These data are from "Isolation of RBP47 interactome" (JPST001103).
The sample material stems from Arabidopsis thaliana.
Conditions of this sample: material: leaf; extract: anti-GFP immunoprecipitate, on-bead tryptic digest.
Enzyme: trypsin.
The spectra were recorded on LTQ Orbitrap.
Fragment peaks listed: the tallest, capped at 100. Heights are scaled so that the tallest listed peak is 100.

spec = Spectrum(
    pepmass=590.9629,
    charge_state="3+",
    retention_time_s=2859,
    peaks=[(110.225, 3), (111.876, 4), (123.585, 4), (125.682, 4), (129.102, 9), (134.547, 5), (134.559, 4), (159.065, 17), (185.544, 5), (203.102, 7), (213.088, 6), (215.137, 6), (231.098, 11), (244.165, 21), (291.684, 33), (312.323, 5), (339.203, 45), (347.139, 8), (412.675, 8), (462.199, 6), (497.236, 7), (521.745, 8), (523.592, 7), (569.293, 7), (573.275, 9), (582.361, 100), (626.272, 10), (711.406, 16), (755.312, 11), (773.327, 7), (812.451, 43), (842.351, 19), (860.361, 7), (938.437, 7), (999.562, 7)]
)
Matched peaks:
244.165,y2 +PK
582.361,y5 +PLQ
291.684,y5++
711.406,y6 +E
812.451,y7 +T
773.327,b6
860.361,b7 +S
129.102,y1-H2O
497.236,b4-H2O
626.272,b5-H2O
842.351,b7-H2O
231.098,a2
339.203,internal-PLQ
Interpretation: EEKQEESVTEPLQPK [90%]
Calculated monoisotopic mass: 1769.8683 Da
Error: -0.8 ppm
Matched intensity: 69%
Bond coverage: 6 of 14
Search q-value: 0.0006
Observed mass: 1769.867 Da
Order taken from the database: E1-E6, P11-Q13, P14-K15